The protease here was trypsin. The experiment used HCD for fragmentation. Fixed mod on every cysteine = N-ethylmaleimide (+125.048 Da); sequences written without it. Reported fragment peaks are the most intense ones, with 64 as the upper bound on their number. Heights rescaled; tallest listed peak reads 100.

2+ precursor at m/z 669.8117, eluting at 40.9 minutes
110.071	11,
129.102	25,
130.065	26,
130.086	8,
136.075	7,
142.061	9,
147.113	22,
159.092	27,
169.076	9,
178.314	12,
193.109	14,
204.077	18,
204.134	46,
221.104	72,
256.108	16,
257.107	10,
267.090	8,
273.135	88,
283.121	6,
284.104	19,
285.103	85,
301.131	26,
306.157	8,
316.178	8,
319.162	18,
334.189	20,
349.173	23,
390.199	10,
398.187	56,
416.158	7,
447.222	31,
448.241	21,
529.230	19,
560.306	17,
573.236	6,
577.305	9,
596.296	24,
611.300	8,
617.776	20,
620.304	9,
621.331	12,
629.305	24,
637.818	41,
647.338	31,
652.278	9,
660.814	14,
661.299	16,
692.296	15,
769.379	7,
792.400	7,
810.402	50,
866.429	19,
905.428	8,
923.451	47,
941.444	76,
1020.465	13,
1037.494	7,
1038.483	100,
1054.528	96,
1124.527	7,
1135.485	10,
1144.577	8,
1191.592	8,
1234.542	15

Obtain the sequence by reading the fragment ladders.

Precursor: m/z 669.8117; charge: 2+; neutral mass: 1337.609 Da.

y series, C-terminal residue first, counted from water plus a proton (19.018):
y1 147.113: +128.095 = K
y2 204.134: +57.021 = G
y3 319.162: +115.028 = D
y4 390.199: +71.037 = A
y5 447.222: +57.023 = G
y6 560.306: +113.084 = L/I
y7 647.338: +87.032 = S
y8 810.402: +163.064 = Y
y9 941.444: +131.042 = M
y10 1054.528: +113.084 = L/I
y11 1191.592: +137.064 = H
Whole peptide (MH+) minus the last y ion: 147.02 = M(+15.99)

b-ion series, N-terminus onward, starting at 1.007 (a proton):
b2 285.103: +284.096 = a gap that may be H + M(+15.99) (this step gives no order)
b3 398.187: +113.084 = L/I
b4 529.230: +131.043 = M
b5 692.296: +163.066 = Y
b ion 1020.465: +328.169 = a gap of unknown composition
b ion 1135.485: +115.020 = D
Remaining mass between the last b ion and MH+ - H2O: 185.12 = a gap that may be G + K (this step gives no order)

Record: peptide M(+15.99)HLMYSLGADGK, matched; mass 1337.611 Da, calculated. The steps do not tell L from I, so the letters chosen there are not shown by the ladders.

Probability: 0.99
Marked peaks: 110.071 imm(H); 129.102 y1-H2O; 130.086 y1-NH3; 136.075 imm(Y); 147.113 y1; 204.134 y2; 221.104 b2-CH4SO; 257.107 a2; 267.090 b2-H2O; 285.103 b2; 319.162 y3; 334.189 b3-CH4SO; 390.199 y4; 398.187 b3; 447.222 y5; 529.230 b4; 560.306 y6; 596.296 y11²⁺; 637.818 precursor-CH4SO²⁺; 647.338 y7; 660.814 precursor-H2O²⁺; 661.299 precursor-NH3²⁺; 692.296 b5; 810.402 y8; 941.444 y9; 1020.465 b9; 1037.494 y10-NH3; 1054.528 y10; 1135.485 b10; 1191.592 y11